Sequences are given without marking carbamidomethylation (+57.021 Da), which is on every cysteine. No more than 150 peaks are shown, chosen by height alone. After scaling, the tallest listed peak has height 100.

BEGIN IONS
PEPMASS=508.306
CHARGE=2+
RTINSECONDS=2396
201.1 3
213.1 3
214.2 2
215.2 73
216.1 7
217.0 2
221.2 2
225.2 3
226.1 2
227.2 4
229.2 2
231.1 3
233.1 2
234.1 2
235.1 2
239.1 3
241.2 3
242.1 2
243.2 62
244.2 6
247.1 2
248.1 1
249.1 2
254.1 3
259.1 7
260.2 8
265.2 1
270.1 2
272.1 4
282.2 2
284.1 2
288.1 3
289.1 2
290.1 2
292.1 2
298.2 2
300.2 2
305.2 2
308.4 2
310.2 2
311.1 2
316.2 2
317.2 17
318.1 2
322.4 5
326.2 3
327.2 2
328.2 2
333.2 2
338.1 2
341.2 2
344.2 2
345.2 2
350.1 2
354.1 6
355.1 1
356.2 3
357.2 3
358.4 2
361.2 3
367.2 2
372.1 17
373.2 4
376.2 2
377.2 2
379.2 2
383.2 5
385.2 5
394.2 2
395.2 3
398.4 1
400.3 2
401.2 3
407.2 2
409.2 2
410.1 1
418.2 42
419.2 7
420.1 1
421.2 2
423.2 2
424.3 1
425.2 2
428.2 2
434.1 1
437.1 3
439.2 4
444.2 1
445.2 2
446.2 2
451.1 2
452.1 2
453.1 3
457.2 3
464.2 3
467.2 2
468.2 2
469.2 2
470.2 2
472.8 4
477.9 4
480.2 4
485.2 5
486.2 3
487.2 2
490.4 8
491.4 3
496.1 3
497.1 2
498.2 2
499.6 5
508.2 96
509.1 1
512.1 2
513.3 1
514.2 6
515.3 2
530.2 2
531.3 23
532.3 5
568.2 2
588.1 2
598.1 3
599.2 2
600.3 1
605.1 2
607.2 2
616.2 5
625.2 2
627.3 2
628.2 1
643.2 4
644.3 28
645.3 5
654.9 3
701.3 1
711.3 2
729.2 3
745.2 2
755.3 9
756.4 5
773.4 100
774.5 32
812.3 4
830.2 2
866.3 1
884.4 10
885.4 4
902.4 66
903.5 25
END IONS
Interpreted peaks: y2 260.2, y3 317.2, y4 418.2, y5 531.3, y6 644.3, y7 773.4, y8 902.4, b2 243.2, b3 372.1, b4 485.2, y4-NH3 401.2, y7-H2O 755.3, y8-H2O 884.4, b3-H2O 354.1, a2 215.2, a3 344.2, b3-H2O M+1 355.1, b3 M+1 373.2, y4 M+1 419.2, y5 M+1 532.3, y6 M+1 645.3, y7 M+1 774.5, y8 M+1 903.5
ID: IEELITGLK
Estimated probability: 99%
Not ruled out: none found
Mods: none
Formula: C46H82N10O15
Bond coverage: 7 of 8
Organism: Bacillus subtilis
Residues whose order the peaks leave open: L8-K9

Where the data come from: Species of origin: Bacillus subtilis subsp. subtilis NCIB 3610 = ATCC 6051 = DSM 10. The enzyme used for digestion was trypsin. The peptide ions were fragmented by HCD. Fragments were measured at unit resolution, so match them within 0.5 m/z.